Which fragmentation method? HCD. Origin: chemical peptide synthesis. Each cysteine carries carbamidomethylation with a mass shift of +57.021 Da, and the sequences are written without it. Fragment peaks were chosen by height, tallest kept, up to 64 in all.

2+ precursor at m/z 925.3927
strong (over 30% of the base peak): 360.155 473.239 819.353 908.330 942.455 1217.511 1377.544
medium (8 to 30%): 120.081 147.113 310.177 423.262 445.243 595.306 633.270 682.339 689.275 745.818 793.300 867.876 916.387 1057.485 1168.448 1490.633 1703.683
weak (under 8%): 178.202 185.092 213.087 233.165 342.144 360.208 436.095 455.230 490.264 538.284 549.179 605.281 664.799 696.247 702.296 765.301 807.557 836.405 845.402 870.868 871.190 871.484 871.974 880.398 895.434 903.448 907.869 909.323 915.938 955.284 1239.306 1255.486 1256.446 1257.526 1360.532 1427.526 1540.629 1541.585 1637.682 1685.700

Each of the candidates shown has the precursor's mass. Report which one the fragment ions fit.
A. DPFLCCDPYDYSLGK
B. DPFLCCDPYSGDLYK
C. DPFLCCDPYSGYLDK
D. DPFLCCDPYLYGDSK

Candidate B.

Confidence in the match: near certain
Fragment ions: y11 = 1377.54, b3 = 360.16, y8 = 942.46, b4 = 473.24, y10 = 1217.51, b7 = 908.33, y13++ = 819.35, b5 = 633.27, y12 = 1490.63, prec-H2O++ = 916.39, y9 = 1057.49, y6 = 682.34, y14++ = 867.88, y12++ = 745.82, Imm-F = 120.08, b6 = 793.30, y2 = 310.18, a4 = 445.24, y11++ = 689.28, y5 = 595.31, y3 = 423.26, b9 = 1168.45, y1 = 147.11, b14 = 1703.68, b2 = 213.09, b12 = 1427.53, y13 = 1637.68, y7 = 845.40, b10 = 1255.49, a2 = 185.09, int CCD = 436.10, y4 = 538.28, b3-H2O = 342.14, a6 = 765.30, b4-H2O = 455.23, int LCCD = 549.18, y11-NH3 = 1360.53